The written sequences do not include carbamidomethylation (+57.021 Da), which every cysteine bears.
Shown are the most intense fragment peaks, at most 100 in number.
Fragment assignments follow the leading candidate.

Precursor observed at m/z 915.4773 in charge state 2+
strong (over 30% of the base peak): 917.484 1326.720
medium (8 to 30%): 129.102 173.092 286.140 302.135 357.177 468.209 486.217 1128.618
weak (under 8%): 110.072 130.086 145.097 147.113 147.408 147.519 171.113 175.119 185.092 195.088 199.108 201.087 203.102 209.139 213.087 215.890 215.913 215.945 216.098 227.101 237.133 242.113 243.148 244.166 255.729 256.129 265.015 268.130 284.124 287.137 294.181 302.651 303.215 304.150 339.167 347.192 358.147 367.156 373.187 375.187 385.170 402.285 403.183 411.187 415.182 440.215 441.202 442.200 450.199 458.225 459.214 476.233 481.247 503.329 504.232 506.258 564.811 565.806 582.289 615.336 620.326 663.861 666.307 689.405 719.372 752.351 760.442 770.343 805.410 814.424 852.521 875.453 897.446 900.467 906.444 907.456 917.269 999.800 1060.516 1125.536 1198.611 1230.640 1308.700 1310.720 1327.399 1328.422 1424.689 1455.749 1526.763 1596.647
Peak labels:
y1 +K 147.113
y2 +R 303.215
y3 +V 402.285
y4 +T 503.329
y5 +W 689.405
y6 +A 760.442
y10 1128.618
y10++ 564.811
y11++ +T 615.336
y12 +P 1326.720
y12++ 663.861
y13 +E 1455.749
y15++ +TA 814.424
b2 +TT 203.102
b3 +T 304.150
b4 +A 375.187
b5 +E 504.232
y1-H2O 129.102
y1-NH3 130.086
y12-H2O 1308.700
y13-H2O++ 719.372
y15-H2O++ 805.410
b2-H2O 185.092
b3-H2O 286.140
b4-H2O 357.177
b5-H2O 486.217
a4 347.192
a5 476.233
int TAE-H2O 284.124
int TAE 302.135
int TTAE 403.183
int PTPD 411.187
int PDGVA 440.215
int PTPDG 468.209
Peptide matches: {"TTTAEPTPDGVAWTVRK": "very strong, 99%"}
Modified residues: none; Monoisotopic mass: 1828.9319 Da; Precursor error: +4.4 ppm; Intensity explained: 45%; Backbone bonds with an ion: 12 of 16; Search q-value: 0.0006; Protein: Peptide N-acetyl-beta-D-glucosaminyl asparaginase amidase A N-terminal domain-containing protein (LOC100827064, I1HJQ7); Taxon: Brachypodium distachyon; Neutral mass: 1828.940 Da; Stretches of unproven order: P8-V11

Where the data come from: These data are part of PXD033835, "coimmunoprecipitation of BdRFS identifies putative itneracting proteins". The sample derives from Brachypodium distachyon. Conditions of this sample: material: leaf; health: healthy; extract: co-immunoprecipitation eluate, in-gel trypsin digest. Digestion enzyme: trypsin. Fragment spectra were generated by HCD and measured on Q Exactive HF.